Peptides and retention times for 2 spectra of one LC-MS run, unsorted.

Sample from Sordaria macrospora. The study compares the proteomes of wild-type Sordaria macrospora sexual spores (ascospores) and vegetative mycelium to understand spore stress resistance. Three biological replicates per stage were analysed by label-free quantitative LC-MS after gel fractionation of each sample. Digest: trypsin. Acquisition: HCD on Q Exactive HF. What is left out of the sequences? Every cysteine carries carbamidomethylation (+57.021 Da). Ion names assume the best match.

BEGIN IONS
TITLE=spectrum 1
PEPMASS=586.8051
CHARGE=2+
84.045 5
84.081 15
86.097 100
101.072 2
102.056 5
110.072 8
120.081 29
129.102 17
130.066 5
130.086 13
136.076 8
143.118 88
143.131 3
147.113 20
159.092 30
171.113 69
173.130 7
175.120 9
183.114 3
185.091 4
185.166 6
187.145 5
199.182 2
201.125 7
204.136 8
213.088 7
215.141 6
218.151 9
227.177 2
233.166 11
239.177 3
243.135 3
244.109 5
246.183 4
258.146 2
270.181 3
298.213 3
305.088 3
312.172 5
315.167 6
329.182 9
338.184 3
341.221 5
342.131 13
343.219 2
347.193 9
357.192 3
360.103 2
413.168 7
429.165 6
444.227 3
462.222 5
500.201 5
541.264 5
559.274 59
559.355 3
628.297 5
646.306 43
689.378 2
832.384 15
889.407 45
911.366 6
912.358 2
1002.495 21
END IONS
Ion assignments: 86.097 is immonium L/I | 143.118 is a2 | 171.113 is b2 | 559.274 is y5 | 889.407 is y8 | 646.306 is y6 | 159.092 is immonium W | 1002.495 is y9 | 147.113 is y1 | 129.102 is y1-H2O | 832.384 is y7 | 84.081 is immonium K-NH3 | 342.131 is internal-PDE | 130.086 is y1-NH3 | 347.193 is y3 | 218.151 is y2 | 329.182 is y3-H2O | 201.125 is y2-NH3 | 213.088 is internal-PD | 413.168 is internal-PDEA | 429.165 is internal-SPDE | 84.045 is immonium E-H2O | 244.109 is internal-GW | 341.221 is b4 | 628.297 is y6-H2O | 462.222 is y4 | 541.264 is y5-H2O | 102.056 is immonium E | 185.091 is internal-SP | 357.192 is internal-LGW | 270.181 is internal-VLG | 444.227 is internal-LGWS
Leading candidate: AVLGWSPDEAK
Certainty: secure, 99%
Alternative assignments: none close
RT: 35.0 min

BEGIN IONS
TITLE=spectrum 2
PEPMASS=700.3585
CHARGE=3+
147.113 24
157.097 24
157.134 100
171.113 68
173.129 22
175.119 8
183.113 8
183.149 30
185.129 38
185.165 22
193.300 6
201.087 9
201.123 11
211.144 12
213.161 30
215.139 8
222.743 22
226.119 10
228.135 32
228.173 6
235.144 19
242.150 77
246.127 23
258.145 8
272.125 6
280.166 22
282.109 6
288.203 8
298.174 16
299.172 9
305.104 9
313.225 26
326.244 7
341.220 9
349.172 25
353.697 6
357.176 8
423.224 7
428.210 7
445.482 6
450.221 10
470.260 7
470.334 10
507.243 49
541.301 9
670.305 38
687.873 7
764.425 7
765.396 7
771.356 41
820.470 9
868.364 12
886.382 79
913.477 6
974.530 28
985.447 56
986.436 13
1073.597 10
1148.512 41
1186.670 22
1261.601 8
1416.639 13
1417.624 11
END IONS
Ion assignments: 157.134 is a2 | 886.382 is y8 | 242.150 is b3 | 171.113 is internal-IG | 985.447 is y9 | 507.243 is y5 | 1148.512 is y10 | 771.356 is y7 | 185.129 is b2 | 670.305 is y6 | 228.135 is internal-GVA | 183.149 is internal-PL-CO | 313.225 is a4 | 349.172 is y3 | 157.097 is internal-GV | 147.113 is y1 | 280.166 is internal-PLS-H2O | 173.129 is internal-LS-CO | 298.174 is internal-PLS | 211.144 is internal-PL | 868.364 is y8-H2O | 201.123 is internal-LS | 450.221 is y4 | 201.087 is internal-AE | 541.301 is b6 | 341.220 is b4 | 1261.601 is y11 | 183.113 is internal-LS-H2O | 357.176 is internal-GVAE
Leading candidate: AIGVAEPLSIYVDTYGTSDK
Certainty: secure, 99%
Alternative assignments: none close
RT: 65.9 min